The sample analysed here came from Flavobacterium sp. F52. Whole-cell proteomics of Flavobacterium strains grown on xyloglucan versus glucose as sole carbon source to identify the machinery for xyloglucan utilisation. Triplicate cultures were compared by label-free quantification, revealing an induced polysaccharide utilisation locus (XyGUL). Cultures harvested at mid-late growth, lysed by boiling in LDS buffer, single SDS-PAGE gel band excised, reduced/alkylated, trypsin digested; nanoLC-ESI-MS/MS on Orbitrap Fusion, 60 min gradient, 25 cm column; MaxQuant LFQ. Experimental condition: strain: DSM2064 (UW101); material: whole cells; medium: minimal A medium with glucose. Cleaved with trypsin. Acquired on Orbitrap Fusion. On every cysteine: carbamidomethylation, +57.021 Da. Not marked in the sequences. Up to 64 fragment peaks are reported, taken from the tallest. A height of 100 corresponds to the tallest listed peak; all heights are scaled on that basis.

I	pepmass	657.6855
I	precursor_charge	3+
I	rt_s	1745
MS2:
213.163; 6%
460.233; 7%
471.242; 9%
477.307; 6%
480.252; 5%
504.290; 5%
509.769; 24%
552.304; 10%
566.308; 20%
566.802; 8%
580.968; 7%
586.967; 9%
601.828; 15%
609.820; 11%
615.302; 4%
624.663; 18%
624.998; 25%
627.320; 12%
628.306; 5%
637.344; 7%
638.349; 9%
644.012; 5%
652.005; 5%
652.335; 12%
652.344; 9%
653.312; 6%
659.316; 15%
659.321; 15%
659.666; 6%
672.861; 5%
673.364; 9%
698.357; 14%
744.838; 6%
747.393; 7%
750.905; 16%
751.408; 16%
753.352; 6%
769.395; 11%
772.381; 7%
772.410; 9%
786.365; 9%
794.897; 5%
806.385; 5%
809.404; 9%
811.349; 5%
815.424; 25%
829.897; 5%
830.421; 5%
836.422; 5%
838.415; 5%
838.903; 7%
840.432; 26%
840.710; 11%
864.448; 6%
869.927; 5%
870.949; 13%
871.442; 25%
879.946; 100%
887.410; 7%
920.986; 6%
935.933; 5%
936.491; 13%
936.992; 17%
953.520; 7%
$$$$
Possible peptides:
* VIEEGKPHQIAAAFTFGR - almost certain, 99%
Monoisotopic mass: 1970.0374 Da
Backbone bonds with an ion: 11 of 17
Measured neutral mass: 1970.035 Da
Peak annotations:
b4	471.242
y4	480.252
b9++	509.769
b10++	566.308
y16+++	586.967
b11++	601.828
y11++	609.820
y17+++	624.663
y17+++ isotope	624.998
y5	627.320
b12++	637.344
b6-H2O	638.349
p-NH3+++	652.005
p-NH3+++ isotope	652.344
b13++	672.861
y6	698.357
y14++	750.905
y14++ isotope	751.408
y7	769.395
y15++	815.424
y8	840.432
y16-H2O++	870.949
y16-NH3++	871.442
y16++	879.946
y17++	936.491
y17++ isotope	936.992
y9	953.520